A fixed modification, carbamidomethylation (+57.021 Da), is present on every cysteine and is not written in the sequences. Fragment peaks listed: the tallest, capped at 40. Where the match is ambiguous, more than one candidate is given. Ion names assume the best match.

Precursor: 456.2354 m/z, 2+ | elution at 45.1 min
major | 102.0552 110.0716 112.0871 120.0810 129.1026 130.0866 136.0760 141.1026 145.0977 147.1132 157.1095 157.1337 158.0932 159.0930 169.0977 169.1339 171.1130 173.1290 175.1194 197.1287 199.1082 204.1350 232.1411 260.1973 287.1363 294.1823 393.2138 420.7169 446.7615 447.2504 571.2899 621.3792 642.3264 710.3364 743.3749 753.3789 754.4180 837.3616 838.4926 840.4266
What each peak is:
y1 +K 147.1132
y2 +F 294.1823
y4 +NY 571.2899
y5 +A 642.3264
y6 +T 743.3749
y7 +P 840.4266
y7++ 420.7169
b2 +AP 169.0977
y1-H2O 129.1026
y1-NH3 130.0866
a2 141.1026
int PT-CO 171.1130
int PT 199.1082
int TAN 287.1363
imm(F) 120.0810
imm(Y) 136.0760
Sequence: APTANYFK (confident)
Formula: C43H62N10O12 | Theoretical neutral mass: 910.4549 Da | Matched intensity: 59% | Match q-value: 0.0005 | Protein match: UDP-N-acetylglucosamine diphosphorylase (101746744, A0A089PRC4) | Location: 170-177 | Species: Bombyx mori | Order taken from the database: N5-Y6

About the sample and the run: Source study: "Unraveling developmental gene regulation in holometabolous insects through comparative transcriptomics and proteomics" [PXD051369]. Origin (species): Bombyx mori. Sample conditions: material: whole animal; time: pupa, day 3 post-pupation; stage: pupa. The digesting enzyme was trypsin. Which instrument and fragmentation? Orbitrap Exploris 480 and HCD.